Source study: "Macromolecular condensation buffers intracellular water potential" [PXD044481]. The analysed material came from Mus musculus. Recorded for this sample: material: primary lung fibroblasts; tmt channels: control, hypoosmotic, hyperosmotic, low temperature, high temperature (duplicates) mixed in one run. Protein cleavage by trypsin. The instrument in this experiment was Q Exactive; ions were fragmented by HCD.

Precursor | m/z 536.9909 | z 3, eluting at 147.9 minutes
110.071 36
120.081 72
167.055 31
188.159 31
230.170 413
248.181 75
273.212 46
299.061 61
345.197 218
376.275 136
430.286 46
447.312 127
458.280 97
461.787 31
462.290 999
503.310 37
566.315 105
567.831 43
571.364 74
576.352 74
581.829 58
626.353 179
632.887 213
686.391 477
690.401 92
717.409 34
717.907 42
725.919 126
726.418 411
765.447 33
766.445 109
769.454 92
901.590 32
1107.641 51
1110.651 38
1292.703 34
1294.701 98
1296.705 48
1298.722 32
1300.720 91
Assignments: {"376.275": "y1 +K[TMT6plex]", "447.312": "y2 +A", "462.290": "y6++", "632.887": "y9++ +LLD", "345.197": "b1 +[TMT6plex]-D", "458.280": "b2 +L", "571.364": "b3 +L", "686.391": "b4 +D", "567.831": "y8-NH3++", "430.286": "a2", "230.170": "intact tag"}
Peptide: [TMT6plex]-DLLDLLVEAK[TMT6plex] + a sodium ion in place of a proton (+21.982 Da) (site open) (90%)